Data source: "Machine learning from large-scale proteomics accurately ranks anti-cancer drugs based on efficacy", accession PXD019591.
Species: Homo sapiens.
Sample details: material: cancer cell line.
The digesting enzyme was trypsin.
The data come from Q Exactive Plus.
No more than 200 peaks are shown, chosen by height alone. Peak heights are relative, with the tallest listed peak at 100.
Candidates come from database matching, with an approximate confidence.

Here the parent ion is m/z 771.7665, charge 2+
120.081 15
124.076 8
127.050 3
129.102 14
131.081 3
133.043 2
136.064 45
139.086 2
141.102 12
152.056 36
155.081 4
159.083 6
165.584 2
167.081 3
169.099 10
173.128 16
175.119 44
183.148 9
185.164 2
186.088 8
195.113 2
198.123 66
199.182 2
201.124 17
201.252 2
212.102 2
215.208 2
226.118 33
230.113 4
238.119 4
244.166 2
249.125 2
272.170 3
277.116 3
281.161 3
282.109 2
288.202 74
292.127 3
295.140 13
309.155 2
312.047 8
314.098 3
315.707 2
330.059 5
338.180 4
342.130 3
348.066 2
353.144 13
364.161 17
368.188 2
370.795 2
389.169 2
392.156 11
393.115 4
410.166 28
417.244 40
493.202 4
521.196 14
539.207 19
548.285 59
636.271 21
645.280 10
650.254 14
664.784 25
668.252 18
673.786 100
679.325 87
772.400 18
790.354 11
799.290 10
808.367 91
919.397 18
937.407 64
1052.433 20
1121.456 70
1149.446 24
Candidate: GS[Phospho]VS[Phospho]DEEMMELR - 99%
Mods: phosphorylation on S2 and phosphorylation on S4
Elemental formula: C54H93N15O29P2S2
Calculated mass: 1541.5180 Da
Matched intensity: 46%
Bond coverage: 8 of 11
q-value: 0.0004
Protein match: Plastin-2 (LCP1, P13796)
Position in protein: 4-15
Organism: Homo sapiens
Observed mass: 1541.518 Da
Matched peaks:
mz,ion
808.367,y6
679.325,y5
288.202,y2
1121.456,y9-H3PO4
937.407,y7
548.285,y4
175.119,y1
417.244,y3
226.118,b3-H3PO4
1052.433,y8
919.397,y7-H2O
790.354,y6-H2O
393.115,b4-H3PO4
127.050,b2-H3PO4